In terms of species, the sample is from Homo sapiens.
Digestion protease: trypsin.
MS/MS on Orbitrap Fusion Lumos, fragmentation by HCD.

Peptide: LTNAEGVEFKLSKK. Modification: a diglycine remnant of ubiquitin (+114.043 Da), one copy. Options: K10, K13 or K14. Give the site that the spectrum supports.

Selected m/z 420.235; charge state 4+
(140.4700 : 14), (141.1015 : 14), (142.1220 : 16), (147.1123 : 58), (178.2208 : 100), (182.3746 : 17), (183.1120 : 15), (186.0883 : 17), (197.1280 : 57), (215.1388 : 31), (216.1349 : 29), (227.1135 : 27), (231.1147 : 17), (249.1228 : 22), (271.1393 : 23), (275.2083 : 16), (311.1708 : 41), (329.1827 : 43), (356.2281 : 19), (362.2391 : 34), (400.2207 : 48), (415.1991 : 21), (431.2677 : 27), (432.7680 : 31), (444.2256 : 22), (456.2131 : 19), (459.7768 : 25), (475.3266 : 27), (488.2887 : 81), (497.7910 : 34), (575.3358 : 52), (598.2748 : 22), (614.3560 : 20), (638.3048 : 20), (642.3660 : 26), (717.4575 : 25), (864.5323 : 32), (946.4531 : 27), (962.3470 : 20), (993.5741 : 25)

Site: K10. Peptide: LTNAEGVEFK(+114.04)LSKK. Evidence: y(2) at 275.2083, y(3) at 362.2391 and y(4) at 475.3266. Fits K10. Does not fit K13. Modification at K10 explains y(1) at 147.1123, y(3) at 362.2391 and y(4) at 475.3266; modification at K14 does not.

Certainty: high, 99%
Assignments: [(147.1123, "y(1)"), (275.2083, "y(2)"), (362.2391, "y(3)"), (475.3266, "y(4)"), (717.4575, "y(5)"), (864.5323, "y(6)"), (432.7680, "y(6)^2"), (993.5741, "y(7)"), (575.3358, "y(9)^2"), (215.1388, "b(2)"), (329.1827, "b(3)"), (400.2207, "b(4)"), (488.2887, "y(7)-18^2"), (197.1280, "b(2)-18"), (311.1708, "b(3)-18"), (186.0883, "int(NA)"), (216.1349, "int(SK)"), (356.2281, "int(K(+114.04)L)")]